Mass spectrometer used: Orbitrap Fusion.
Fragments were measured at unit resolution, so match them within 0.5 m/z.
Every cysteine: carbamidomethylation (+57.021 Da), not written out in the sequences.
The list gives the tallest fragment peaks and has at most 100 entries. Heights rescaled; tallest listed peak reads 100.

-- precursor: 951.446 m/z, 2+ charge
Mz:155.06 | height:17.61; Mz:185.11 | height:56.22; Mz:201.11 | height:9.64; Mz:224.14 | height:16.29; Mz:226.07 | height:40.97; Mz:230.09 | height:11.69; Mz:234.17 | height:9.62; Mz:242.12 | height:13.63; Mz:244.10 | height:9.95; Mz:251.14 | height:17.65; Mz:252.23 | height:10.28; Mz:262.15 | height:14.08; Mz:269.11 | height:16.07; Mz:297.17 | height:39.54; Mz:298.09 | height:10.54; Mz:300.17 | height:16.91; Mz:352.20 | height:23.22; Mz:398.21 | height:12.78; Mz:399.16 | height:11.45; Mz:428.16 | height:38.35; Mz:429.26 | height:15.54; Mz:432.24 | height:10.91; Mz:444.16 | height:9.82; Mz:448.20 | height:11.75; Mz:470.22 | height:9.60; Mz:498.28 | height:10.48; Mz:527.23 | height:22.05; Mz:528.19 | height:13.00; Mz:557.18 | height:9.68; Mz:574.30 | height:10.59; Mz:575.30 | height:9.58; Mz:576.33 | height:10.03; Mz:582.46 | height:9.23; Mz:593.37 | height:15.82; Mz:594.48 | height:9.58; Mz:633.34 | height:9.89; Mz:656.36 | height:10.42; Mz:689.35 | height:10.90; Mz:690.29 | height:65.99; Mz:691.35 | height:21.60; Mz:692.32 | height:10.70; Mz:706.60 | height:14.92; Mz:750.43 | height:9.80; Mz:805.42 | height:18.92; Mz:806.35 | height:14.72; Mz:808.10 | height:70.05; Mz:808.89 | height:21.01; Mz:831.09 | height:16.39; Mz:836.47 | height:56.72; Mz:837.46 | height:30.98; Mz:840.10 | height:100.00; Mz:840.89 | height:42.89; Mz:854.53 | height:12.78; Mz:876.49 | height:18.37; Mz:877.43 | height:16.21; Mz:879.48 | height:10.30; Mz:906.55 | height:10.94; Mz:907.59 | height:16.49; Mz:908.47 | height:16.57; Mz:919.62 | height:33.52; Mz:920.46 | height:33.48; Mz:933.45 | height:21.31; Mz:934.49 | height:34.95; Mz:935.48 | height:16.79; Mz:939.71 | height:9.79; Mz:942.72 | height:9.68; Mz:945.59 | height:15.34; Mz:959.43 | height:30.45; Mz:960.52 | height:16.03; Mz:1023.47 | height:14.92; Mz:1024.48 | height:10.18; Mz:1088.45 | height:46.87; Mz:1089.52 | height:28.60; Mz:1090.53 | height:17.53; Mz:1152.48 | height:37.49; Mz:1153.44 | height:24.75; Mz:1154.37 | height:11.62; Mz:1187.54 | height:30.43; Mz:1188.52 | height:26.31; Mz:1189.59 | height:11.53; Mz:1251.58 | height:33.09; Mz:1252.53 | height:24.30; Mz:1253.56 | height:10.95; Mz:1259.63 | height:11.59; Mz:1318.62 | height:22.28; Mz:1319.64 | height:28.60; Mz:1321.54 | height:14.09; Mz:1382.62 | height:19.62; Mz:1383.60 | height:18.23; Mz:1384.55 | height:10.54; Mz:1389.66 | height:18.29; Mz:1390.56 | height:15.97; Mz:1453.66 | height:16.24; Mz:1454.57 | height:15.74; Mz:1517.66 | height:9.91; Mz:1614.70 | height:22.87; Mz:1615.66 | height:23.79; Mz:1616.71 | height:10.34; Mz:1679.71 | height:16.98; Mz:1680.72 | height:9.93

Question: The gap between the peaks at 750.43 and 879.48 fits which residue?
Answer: The residue matching the gap of 129.05 is glutamate (E), residue mass 129.04.

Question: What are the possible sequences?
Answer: SK[+8.0142]PGAAMVEM[+15.9949]ADGYAVDR[+10.0083], 0.99

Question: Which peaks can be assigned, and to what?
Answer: 185.11 = y1, 224.14 = b2, 300.17 = y2, 432.24 = b5-NH3, 470.22 = y4, 633.34 = y5 or b7-H2O, 690.29 = y6, 691.35 = y6 iso1, 750.43 = b8, 805.42 = y7, 840.10 = y16^2, 876.49 = y8, 879.48 = b9, 942.72 = precursor-H2O^2, 1023.47 = y9, 1024.48 = y9 iso1, 1152.48 = y10, 1153.44 = y10 iso1, 1251.58 = y11, 1382.62 = y12, 1383.60 = y12 iso1, 1453.66 = y13, 1454.57 = y13 iso1

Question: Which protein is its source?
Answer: Heterogeneous nuclear ribonucleoprotein L (HNRNPL, P14866), residues 417 to 434.

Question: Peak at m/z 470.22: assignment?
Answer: The ion y4 gives the peak at m/z 470.22; it corresponds to the last 4 residues (AVDR), charge 1+.